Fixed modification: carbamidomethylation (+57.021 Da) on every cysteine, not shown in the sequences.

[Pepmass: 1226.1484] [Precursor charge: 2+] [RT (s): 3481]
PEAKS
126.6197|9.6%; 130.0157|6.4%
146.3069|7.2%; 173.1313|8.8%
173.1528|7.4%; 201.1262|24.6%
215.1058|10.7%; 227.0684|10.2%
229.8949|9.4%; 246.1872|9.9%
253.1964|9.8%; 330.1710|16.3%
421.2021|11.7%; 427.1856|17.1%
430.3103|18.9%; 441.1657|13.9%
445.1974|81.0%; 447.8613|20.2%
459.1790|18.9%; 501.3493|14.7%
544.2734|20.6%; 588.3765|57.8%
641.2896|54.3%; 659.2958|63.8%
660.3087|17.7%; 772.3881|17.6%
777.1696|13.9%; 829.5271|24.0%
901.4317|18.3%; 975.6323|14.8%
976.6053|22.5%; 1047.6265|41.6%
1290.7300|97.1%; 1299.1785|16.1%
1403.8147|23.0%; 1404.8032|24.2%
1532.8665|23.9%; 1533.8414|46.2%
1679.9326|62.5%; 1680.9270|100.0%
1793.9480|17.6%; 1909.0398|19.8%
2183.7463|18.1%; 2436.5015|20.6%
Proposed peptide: SLEDVDIFEINEAFAAVSAAIVK
Reliability: 0.99
Lower-ranked matches: -
Molecular formula: C111H175N25O37 | Error: +9.9 ppm | Bonds covered: 16 of 22 | Protein match: Acetyl-CoA acetyltransferase, cytosolic (ACAT2, Q9BWD1) | Species: Homo sapiens | Order taken from the database: S1-L2, N11-E12, A15-V17, A20-I21, V22-K23
Peak assignments: 173.1313 -> a2; 201.1262 -> b2; 215.1058 -> int DV; 246.1872 -> y2; 330.1710 -> b3; 427.1856 -> b4-18; 430.3103 -> y4; 445.1974 -> b4; 459.1790 -> int EDVD; 501.3493 -> y5; 544.2734 -> b5; 588.3765 -> y6; 641.2896 -> b6-18; 659.2958 -> b6; 772.3881 -> b7; 829.5271 -> y9; 901.4317 -> b8-18; 976.6053 -> y10; 1047.6265 -> y11; 1290.7300 -> y13; 1403.8147 -> y14; 1532.8665 -> y15; 1679.9326 -> y16; 1680.9270 -> y16 iso1

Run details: The sample was obtained from Homo sapiens. Ion dissociation was performed by HCD.